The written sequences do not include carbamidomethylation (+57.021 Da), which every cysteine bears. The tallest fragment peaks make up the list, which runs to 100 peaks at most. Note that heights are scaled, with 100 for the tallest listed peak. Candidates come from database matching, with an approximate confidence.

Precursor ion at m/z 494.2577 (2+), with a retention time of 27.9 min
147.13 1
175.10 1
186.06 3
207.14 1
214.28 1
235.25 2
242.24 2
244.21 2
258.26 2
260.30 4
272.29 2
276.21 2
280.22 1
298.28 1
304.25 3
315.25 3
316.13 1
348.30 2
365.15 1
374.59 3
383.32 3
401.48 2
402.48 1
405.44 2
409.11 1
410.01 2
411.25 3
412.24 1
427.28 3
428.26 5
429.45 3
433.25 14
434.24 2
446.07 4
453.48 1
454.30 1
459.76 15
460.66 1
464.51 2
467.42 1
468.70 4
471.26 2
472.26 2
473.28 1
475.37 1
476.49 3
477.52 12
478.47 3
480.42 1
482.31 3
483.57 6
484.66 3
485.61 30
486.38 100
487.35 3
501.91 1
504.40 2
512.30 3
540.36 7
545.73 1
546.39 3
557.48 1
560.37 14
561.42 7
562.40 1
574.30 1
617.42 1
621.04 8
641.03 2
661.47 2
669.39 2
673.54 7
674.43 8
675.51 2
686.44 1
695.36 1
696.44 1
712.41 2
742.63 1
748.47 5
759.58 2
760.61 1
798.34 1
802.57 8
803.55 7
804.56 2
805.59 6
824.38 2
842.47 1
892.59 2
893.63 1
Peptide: ANELANVEK (0.98)
Modifications: none
Cleavages seen: 3 of 8
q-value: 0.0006
From protein: Guanine nucleotide exchange protein SMCR8 (Smcr8, Q3UMB5)
Residues: 233-241
Ions assigned:
mz,ion
186.06,b2
315.25,b3
411.25,b4-NH3
428.26,b4
482.31,b5-NH3
485.61,p-H2O++
560.37,y5
561.42,y5 iso1
673.54,y6
802.57,y7
824.38,b8-NH3

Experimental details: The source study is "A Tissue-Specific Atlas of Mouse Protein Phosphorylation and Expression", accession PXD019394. Sample from Mus musculus. Sample conditions: run type: fraction series; material: brain; extract: whole proteome, in-gel tryptic digest; fraction: 4. For digestion, trypsin was used. The instrument was LTQ Orbitrap, and the fragmentation method was CID. MS2 resolution: low (0.5 m/z tolerance).